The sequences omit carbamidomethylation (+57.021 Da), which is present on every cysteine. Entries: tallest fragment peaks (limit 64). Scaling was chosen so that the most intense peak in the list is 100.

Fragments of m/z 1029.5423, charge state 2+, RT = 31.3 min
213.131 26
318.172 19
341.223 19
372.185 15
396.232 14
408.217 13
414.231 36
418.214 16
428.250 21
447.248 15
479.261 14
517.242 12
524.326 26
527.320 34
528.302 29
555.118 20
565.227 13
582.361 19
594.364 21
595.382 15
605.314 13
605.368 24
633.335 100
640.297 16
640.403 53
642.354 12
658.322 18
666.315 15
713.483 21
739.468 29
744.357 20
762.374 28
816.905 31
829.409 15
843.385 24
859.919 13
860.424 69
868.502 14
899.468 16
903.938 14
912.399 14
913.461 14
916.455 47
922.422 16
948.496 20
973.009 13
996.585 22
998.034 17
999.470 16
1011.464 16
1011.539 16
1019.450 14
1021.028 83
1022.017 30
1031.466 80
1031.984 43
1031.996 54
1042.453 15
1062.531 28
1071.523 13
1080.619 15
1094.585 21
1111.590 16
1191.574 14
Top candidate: LLISNVVEQDGKEPQFNK
Conf.: 99%
Theoretical neutral mass: 2057.0793 Da; Intensity explained: 36%; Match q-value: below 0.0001; Precursor neutral mass: 2057.070 Da; Stretches of unproven order: S4-V6, G11-K12, P14-Q15, N17-K18
Peak annotations: 408.22 y3, 414.23 internal ISNV, 428.25 internal LISN, 633.34 y5, 640.40 b6, 739.47 b7, 744.36 y6-H2O, 762.37 y6, 859.92 y15++, 868.50 b8, 899.47 b16++, 916.46 y16++, 973.01 y17++, 996.59 b9, 1021.03 precursor-NH3++, 1062.53 y9, 1094.59 b10-NH3, 1111.59 b10

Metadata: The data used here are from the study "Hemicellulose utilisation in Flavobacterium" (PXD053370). The sample material stems from Flavobacterium sp. F52. Experimental condition: strain: DSM2064 (UW101); material: whole cells; medium: minimal A medium with xyloglucan. Proteolysis was carried out with trypsin. Source instrument: Orbitrap Fusion.